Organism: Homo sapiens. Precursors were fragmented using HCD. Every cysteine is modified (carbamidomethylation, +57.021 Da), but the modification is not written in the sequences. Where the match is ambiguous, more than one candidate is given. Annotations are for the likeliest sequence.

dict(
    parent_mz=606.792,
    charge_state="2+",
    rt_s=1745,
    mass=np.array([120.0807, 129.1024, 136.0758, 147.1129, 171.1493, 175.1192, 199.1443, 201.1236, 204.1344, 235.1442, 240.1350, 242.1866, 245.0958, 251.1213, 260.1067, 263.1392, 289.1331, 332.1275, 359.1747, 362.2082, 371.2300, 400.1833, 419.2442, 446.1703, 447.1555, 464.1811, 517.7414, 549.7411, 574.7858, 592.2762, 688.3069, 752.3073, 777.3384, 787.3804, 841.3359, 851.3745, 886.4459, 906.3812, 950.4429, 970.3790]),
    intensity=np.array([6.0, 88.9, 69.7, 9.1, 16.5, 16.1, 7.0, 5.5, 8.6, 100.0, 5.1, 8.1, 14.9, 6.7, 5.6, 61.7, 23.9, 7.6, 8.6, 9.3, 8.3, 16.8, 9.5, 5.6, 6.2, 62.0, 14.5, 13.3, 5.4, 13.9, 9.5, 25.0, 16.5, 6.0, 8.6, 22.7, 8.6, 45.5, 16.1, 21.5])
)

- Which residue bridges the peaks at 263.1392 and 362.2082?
  Observed 99.0690, residue mass 99.0684, matched to valine (V).

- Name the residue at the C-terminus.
  N, that is, asparagine.

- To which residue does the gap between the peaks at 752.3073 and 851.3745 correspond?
  The spacing of 99.0672 matches valine (V), whose residue mass is 99.0684.

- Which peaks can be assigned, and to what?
  136.0758 = imm(Y) | 171.1493 = int VV-CO | 199.1443 = int VV | 235.1442 = a2 | 245.0958 = int PM[+15.9949] | 260.1067 = int VC | 263.1392 = b2 | 289.1331 = int CK | 332.1275 = int PM[+15.9949]S | 359.1747 = int VVC | 362.2082 = b3 | 400.1833 = y4-CH4SO | 446.1703 = y4-H2O | 447.1555 = y4-NH3 | 464.1811 = y4 | 592.2762 = y5 | 688.3069 = y6-CH4SO | 752.3073 = y6 | 787.3804 = y7-CH4SO | 851.3745 = y7 | 886.4459 = y8-CH4SO | 950.4429 = y8

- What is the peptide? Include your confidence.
  YVVVCKPM[+15.9949]SN, secure